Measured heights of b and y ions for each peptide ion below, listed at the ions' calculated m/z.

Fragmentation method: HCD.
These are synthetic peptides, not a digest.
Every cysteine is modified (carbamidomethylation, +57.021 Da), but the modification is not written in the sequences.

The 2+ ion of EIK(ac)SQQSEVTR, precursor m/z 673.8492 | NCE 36
(175.119 : 17) = y1
(243.134 : 3) = b2
(276.167 : 18) = y2
(375.235 : 19) = y3
(413.239 : 9) = b3
(504.278 : 10) = y4
(552.786 : 2) = y9++
(591.310 : 38) = y5
(719.368 : 34) = y6
(847.427 : 29) = y7
(934.459 : 100) = y8
(1104.564 : 28) = y9

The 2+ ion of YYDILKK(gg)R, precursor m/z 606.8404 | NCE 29
(175.119 : 15) = y1
(327.134 : 17) = b2
(329.722 : 3) = y4++
(386.264 : 12) = y5++
(417.257 : 16) = y2
(442.161 : 62) = b3
(443.777 : 51) = y6++
(525.309 : 58) = y7++
(545.352 : 43) = y3
(555.245 : 10) = b4
(658.436 : 75) = y4
(668.329 : 4) = b5
(771.520 : 36) = y5
(886.547 : 100) = y6
(1038.562 : 2) = b7
(1049.610 : 16) = y7

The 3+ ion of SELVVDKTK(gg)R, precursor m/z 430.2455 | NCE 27
(175.119 : 2) = y1
(217.082 : 40) = b2
(323.703 : 8) = y4++
(330.166 : 8) = b3
(381.217 : 15) = y5++
(417.257 : 4) = y2
(429.234 : 1) = b4
(430.751 : 55) = y6++
(480.285 : 50) = y7++
(518.305 : 15) = y3
(536.827 : 100) = y8++
(601.349 : 11) = y9++
(646.399 : 8) = y4
(761.426 : 19) = y5
(860.495 : 17) = y6

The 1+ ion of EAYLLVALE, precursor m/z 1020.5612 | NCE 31
(201.087 : 13) = b2
(261.145 : 9) = y2
(332.182 : 9) = y3
(364.150 : 100) = b3
(477.234 : 92) = b4
(590.318 : 73) = b5
(689.387 : 37) = b6
(760.424 : 11) = b7

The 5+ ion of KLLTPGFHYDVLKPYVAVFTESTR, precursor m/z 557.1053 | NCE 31
(175.119 : 33) = y1
(242.186 : 12) = b2
(276.167 : 14) = y2
(297.148 : 11) = y5++
(355.270 : 5) = b3
(363.199 : 94) = y3
(370.682 : 7) = y6++
(447.763 : 10) = b8++
(456.318 : 11) = b4
(492.241 : 95) = y4
(504.280 : 5) = y13+++
(529.295 : 15) = b9++
(537.308 : 3) = b14+++
(586.801 : 20) = y10++
(591.663 : 10) = b15+++
(593.289 : 100) = y5
(624.685 : 17) = b16+++
(635.327 : 2) = y11++
(636.343 : 19) = b11++
(648.365 : 37) = b17+++
(681.387 : 12) = b18+++
(692.885 : 16) = b12++
(730.410 : 5) = b19+++
(740.357 : 30) = y6
(756.932 : 7) = b13++
(757.461 : 15) = b7
(805.459 : 3) = b14++
(886.990 : 4) = b15++
(936.525 : 3) = b16++
(972.043 : 8) = b17++
(1021.577 : 3) = b18++
(1271.678 : 3) = b11
(1384.762 : 5) = b12

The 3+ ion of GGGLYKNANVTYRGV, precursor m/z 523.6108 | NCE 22
(115.050 : 3) = b2
(172.072 : 4) = b3
(247.640 : 2) = y4++
(285.156 : 13) = b4
(298.164 : 15) = y5++
(331.209 : 4) = y3
(347.698 : 8) = y6++
(381.201 : 5) = b8++
(404.719 : 3) = y7++
(438.222 : 23) = b9++
(448.219 : 4) = b5
(487.756 : 18) = b10++
(494.272 : 58) = y4
(538.280 : 7) = b11++
(561.307 : 12) = y10++
(576.314 : 1) = b6
(595.320 : 100) = y5
(642.838 : 58) = y11++
(690.357 : 5) = b7
(694.388 : 19) = y6
(699.380 : 4) = y12++
(727.891 : 8) = y13++
(761.394 : 10) = b8
(808.431 : 4) = y7
(875.437 : 24) = b9
(974.505 : 4) = b10
(993.511 : 1) = y9

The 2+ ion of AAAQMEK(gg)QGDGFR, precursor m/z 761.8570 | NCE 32
(143.081 : 39) = b2
(175.119 : 18) = y1
(214.119 : 21) = b3
(322.187 : 5) = y2
(342.177 : 24) = b4
(379.209 : 71) = y3
(461.230 : 6) = y7++
(473.218 : 7) = b5
(494.236 : 13) = y4
(551.257 : 63) = y5
(591.272 : 11) = y9++
(602.260 : 4) = b6
(655.301 : 4) = y10++
(679.316 : 63) = y6
(690.820 : 9) = y11++
(921.454 : 71) = y7
(1050.496 : 81) = y8
(1181.537 : 100) = y9
(1309.595 : 17) = y10
(1380.632 : 12) = y11

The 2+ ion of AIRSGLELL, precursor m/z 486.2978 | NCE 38
(132.102 : 24) = y1
(185.128 : 2) = b2
(245.186 : 10) = y2
(341.230 : 4) = b3
(428.262 : 1) = b4
(485.283 : 5) = b5
(598.367 : 22) = b6
(727.410 : 100) = b7
(787.467 : 2) = y7
(840.494 : 7) = b8

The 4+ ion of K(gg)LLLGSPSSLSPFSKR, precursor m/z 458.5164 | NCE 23
(175.119 : 1) = y1
(235.160 : 2) = b3++
(291.702 : 3) = b4++
(317.687 : 5) = y5++
(320.213 : 2) = b5++
(356.229 : 15) = b2
(361.203 : 4) = y6++
(363.729 : 5) = b6++
(369.205 : 100) = y10+++
(390.246 : 2) = y3
(398.216 : 10) = y11+++
(417.745 : 2) = y7++
(454.917 : 5) = y13+++
(461.261 : 17) = y8++
(469.313 : 39) = b3
(504.777 : 26) = y9++
(537.314 : 2) = y4
(553.304 : 87) = y10++
(582.397 : 7) = b4
(596.820 : 10) = y11++
(625.330 : 53) = y12++
(634.367 : 9) = y5
(639.419 : 21) = b5
(681.872 : 23) = y13++
(721.399 : 5) = y6
(726.451 : 29) = b6
(738.414 : 1) = y14++
(834.483 : 2) = y7
(921.515 : 2) = y8
(1008.547 : 2) = y9

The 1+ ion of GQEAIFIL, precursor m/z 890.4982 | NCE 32
(186.087 : 18) = b2
(245.186 : 7) = y2
(315.130 : 25) = b3
(386.167 : 100) = b4
(499.251 : 37) = b5
(646.320 : 35) = b6
(759.404 : 5) = b7

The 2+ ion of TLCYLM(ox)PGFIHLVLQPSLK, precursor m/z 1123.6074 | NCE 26
(215.139 : 1) = b2
(260.197 : 4) = y2
(347.229 : 1) = y3
(375.170 : 11) = b3
(444.282 : 92) = y4
(538.233 : 15) = b4
(572.340 : 13) = y5
(651.317 : 22) = b5
(685.424 : 22) = y6
(724.935 : 10) = y13++
(784.493 : 14) = y7
(854.995 : 13) = y15++
(897.577 : 9) = y8
(901.970 : 4) = b15++
(936.526 : 21) = y16++
(952.427 : 2) = b8
(994.013 : 2) = b17++
(1016.542 : 41) = y17++
(1034.636 : 21) = y9
(1050.555 : 6) = b18++
(1099.495 : 5) = b9
(1147.720 : 12) = y10
(1212.579 : 6) = b10
(1294.788 : 4) = y11
(1349.638 : 4) = b11
(1351.810 : 6) = y12
(1448.862 : 100) = y13
(1462.722 : 5) = b12
(1561.791 : 5) = b13
(1595.898 : 15) = y14
(1674.875 : 6) = b14
(1708.982 : 3) = y15
(1802.933 : 10) = b15

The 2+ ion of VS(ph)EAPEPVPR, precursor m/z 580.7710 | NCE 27
(175.119 : 3) = y1
(267.074 : 3) = b2
(272.172 : 10) = y2
(347.698 : 34) = y6++
(383.216 : 4) = y7++
(396.117 : 5) = b3
(467.154 : 7) = b4
(468.293 : 28) = y4
(597.336 : 4) = y5
(694.388 : 100) = y6
(765.425 : 16) = y7
(894.468 : 5) = y8
(1061.466 : 2) = y9

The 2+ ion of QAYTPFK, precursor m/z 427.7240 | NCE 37
(147.113 : 52) = y1
(200.103 : 4) = b2
(294.181 : 63) = y2
(363.166 : 2) = b3
(391.234 : 100) = y3
(464.214 : 1) = b4
(492.282 : 24) = y4
(655.345 : 5) = y5
(726.382 : 3) = y6

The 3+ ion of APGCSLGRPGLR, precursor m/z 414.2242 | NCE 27
(169.097 : 4) = b2
(175.119 : 1) = y1
(328.204 : 1) = y6++
(384.746 : 1) = y7++
(428.262 : 10) = y8++
(442.277 : 4) = y4
(508.277 : 16) = y9++
(536.788 : 100) = y10++
(585.314 : 32) = y11++